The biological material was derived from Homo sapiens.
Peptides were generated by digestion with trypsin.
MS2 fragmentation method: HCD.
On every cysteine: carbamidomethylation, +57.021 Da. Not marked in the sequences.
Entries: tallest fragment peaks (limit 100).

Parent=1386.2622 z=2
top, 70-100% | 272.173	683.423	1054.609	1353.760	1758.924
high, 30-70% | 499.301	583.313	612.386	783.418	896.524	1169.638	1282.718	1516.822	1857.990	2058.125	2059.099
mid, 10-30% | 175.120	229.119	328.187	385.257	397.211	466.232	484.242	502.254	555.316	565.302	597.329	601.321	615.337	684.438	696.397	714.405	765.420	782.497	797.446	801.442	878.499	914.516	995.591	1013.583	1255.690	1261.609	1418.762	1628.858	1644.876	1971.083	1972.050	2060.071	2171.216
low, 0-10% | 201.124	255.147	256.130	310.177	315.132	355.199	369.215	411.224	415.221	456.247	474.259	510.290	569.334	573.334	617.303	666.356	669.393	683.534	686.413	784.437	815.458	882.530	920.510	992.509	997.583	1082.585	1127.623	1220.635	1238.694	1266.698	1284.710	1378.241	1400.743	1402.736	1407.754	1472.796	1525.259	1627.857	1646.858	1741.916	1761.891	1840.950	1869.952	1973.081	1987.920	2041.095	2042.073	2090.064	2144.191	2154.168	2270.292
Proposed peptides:
1) EVVSSVLSLVNQYALDGTNVAINIPR | near certain
PTMs: none; Molecular formula: C122H203N33O40; Theoretical neutral mass: 2770.4865 Da; Share of listed intensity explained: 77%; From protein: HAUS augmin-like complex subunit 6 (HAUS6, Q7Z4H7); Species: Homo sapiens; Order taken from the database: E1-V2
Ions assigned: y1 175.120; a2 201.124; b2 229.119; y2-NH3 255.147; y2 272.173; b3-H2O 310.177; b3 328.187; y3 385.257; b4-H2O 397.211; b4 415.221; a5 474.259; b5-H2O 484.242; y4 499.301; b5 502.254; b6-H2O 583.313; b6 601.321; y5 612.386; y6 683.423; a7 686.413; b7-H2O 696.397; b7 714.405; y7 782.497; b8-H2O 783.418; b8 801.442; y8 896.524; b9 914.516; b10-H2O 995.591; y9 997.583; b10 1013.583; y10 1054.609; b11 1127.623; y11 1169.638; b12 1255.690; y12 1282.718; y13 1353.760; b13-H2O 1400.743; b13 1418.762; y14 1516.822; y15-NH3 1627.857; y15-NH3 isotope 1628.858; y15 1644.876; y16-NH3 1741.916; y16 1758.924; y17-NH3 1840.950; y17 1857.990; y18 1971.083; y19-NH3 2041.095; y19 2058.125; y20-NH3 2154.168; y20 2171.216; y21 2270.292